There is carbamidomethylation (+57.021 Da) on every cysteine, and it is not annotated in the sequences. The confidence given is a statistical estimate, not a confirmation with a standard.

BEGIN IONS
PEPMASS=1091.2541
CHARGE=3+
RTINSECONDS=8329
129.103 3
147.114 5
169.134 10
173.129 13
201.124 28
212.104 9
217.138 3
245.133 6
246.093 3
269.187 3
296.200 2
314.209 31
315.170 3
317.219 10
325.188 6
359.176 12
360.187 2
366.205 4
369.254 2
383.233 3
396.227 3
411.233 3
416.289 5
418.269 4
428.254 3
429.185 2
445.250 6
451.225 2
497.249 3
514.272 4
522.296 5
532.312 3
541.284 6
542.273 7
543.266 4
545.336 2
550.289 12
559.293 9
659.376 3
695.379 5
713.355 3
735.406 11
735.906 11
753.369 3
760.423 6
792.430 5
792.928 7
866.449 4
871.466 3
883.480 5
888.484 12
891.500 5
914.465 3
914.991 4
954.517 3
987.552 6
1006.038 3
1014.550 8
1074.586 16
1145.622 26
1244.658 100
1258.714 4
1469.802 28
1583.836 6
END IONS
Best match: AVKAM[+15.9949]KEENVKTVLMNPNIASVQTNEVGLK (prob. 0.75) / AVKAMKEENVKTVLM[+15.9949]NPNIASVQTNEVGLK (prob. 0.15)
The fragments leave the site open.
From protein: Carbamoyl-phosphate synthase [ammonia], mitochondrial (CPS1, P31327)
Identified fragments, assuming the first:
147.114	y1
317.219	y3
416.289	y4
545.336	y5
659.376	y6
760.423	y7
888.484	y8
987.552	y9
1074.586	y10
1145.622	y11
1258.714	y12
1469.802	y14
735.406	y14^2
1583.836	y15
792.430	y15^2
1014.550	y19^2
129.103	y1-H2O
1006.038	y19-NH3^2
173.129	TV-CO internal
201.124	TV internal
212.104	NP internal
217.138	LM-CO internal
245.133	LM internal
246.093	MN internal
296.200	TVL-H2O internal
314.209	TVL internal
315.170	SVQ internal
325.188	PNI internal
359.176	LMN internal
396.227	PNIA internal
445.250	TVLM internal
735.906	y14^2 M+1
792.928	y15^2 M+1

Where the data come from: The sample material stems from Homo sapiens. Sample details: method: Q Exactive, LC-MS/MS. The fragments were produced by HCD.